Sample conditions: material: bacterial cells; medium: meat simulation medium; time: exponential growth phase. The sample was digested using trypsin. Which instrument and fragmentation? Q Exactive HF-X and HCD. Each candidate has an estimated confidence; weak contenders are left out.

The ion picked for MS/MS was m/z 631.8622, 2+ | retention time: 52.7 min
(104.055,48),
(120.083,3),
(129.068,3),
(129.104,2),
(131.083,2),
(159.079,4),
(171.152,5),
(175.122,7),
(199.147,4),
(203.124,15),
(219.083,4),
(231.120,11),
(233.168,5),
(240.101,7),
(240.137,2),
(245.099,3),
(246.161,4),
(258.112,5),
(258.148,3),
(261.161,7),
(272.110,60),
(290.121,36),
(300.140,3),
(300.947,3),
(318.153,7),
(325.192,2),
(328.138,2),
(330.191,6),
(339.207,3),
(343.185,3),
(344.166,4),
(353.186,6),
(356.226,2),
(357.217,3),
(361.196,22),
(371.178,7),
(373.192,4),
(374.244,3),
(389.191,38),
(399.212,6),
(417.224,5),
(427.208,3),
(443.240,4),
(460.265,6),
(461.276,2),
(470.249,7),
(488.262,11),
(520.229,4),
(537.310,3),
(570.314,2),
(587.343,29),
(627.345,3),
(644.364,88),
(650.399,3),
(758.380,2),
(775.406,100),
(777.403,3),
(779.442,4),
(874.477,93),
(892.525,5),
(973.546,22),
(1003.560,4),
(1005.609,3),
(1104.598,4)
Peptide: EQILEIYINK
Confidence: strong, 90%
PTMs: none; Error: +14.3 ppm; Bond coverage: 7 of 9; Neutral mass: 1261.710 Da; Order not shown by the fragments: E1-Q2, N9-K10
Peak annotations:
m/z 240.101: b2-H2O
m/z 261.161: y2
m/z 353.186: b3-H2O
m/z 892.525: y7
m/z 258.112: b2
m/z 779.442: y6
m/z 650.399: y5
m/z 537.310: y4
m/z 1005.609: y8
m/z 374.244: y3
m/z 357.217: y3-NH3
m/z 129.104: y1-H2O
Probable co-eluting peptide: ASMVVMGPMLAR, charge 2, m/z 631.84; its peaks: b2 159.079, y1 175.122, y2 246.161, b3 290.121, b4 389.191, b5 488.262, y5 587.343, y6 644.364, y7 775.406, y8 874.477, y9 973.546